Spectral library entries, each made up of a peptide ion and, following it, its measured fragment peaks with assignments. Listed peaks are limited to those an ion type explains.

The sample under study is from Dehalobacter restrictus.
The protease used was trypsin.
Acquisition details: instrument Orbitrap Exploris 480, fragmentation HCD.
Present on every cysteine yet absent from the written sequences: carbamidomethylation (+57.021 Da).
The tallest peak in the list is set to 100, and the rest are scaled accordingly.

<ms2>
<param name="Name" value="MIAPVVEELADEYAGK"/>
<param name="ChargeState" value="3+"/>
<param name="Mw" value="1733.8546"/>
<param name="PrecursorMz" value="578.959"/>
<mass>129.102 136.076 141.102 147.113 157.134 169.097 169.134 185.129 186.124 187.071 197.129 204.134 217.137 229.118 231.098 241.082 245.078 245.132 259.093 268.166 275.172 296.197 316.115 316.169 358.161 367.234 408.140 413.222 425.239 438.235 479.178 484.294 512.290 549.266 554.281 567.277 583.364 611.358 667.367 682.304 740.400 753.341 866.425 869.443 995.469 1124.513 1223.582</mass>
<RelativeIntensity>14 17 6 10 7 15 30 5 11 11 44 49 64 15 6 12 14 24 21 23 43 28 18 18 10 15 13 11 26 40 10 15 37 11 25 33 8 27 5 75 18 100 33 17 17 14 8</RelativeIntensity>
<ann>"y(1)-H2O" "Imm-Y" "internal-AP-CO" "y(1)" "internal-IA-CO" "internal-AP" "internal-PV-CO" "internal-IA" "y(2)-H2O" "internal-AD" "internal-PV" "y(2)" "a(2)" "internal-VE" "internal-EE-CO" "internal-EE-H2O" "internal-DE" "b(2)" "internal-EE" "internal-APV" "y(3)" "internal-PVV" "internal-ADE" "b(3)" "internal-VEE" "internal-APVV" "internal-DEY" "b(4)" "internal-PVVE" "y(4)" "internal-ADEY" "a(5)" "b(5)" "y(5)-H2O" "internal-PVVEE" "y(5)" "a(6)" "b(6)" "internal-PVVEEL" "y(6)" "b(7)" "y(7)" "y(8)" "b(8)" "y(9)" "y(10)" "y(11)"</ann>
</ms2>
P(correct): 99%